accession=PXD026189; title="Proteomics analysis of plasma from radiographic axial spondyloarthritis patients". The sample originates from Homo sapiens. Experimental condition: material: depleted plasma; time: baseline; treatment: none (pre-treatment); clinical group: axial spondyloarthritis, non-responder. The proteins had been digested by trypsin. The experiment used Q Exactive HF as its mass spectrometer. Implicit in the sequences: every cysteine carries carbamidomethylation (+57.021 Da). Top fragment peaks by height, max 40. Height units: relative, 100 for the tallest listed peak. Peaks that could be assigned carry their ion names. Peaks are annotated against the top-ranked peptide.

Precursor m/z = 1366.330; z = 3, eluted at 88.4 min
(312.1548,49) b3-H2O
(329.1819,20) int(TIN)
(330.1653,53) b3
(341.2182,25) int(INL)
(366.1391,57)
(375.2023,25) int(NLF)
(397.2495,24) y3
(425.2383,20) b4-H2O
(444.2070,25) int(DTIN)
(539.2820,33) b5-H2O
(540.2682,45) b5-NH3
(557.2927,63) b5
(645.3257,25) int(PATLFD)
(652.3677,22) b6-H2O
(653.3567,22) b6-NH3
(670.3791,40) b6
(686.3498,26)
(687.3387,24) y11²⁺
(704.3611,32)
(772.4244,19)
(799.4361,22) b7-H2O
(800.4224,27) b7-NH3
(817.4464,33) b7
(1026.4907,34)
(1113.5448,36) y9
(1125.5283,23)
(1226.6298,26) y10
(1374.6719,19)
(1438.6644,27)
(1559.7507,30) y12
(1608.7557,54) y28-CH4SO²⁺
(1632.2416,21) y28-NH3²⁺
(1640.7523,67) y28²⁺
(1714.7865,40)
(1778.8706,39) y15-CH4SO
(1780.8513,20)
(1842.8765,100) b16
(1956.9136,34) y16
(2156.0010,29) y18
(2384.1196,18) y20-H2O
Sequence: IDTINLFPATLFDAYM[+15.9949]VAQNPGEWM[+15.9949]LSCQNLNHLK (0.90)
Mods: oxidation on M16 and oxidation on M25
Chemical formula: C183H278N46O55S3
Calculated monoisotopic mass: 4095.9533 Da
Intensity explained: 78%
Protein match: Ceruloplasmin (CP, P00450)
Protein positions: 311-345
Species: Homo sapiens
Order not fixed by the main ion series: I1-T3, I4-N5, P8-M16, A18-Q19, N20-E23, S27-N32, H33-K35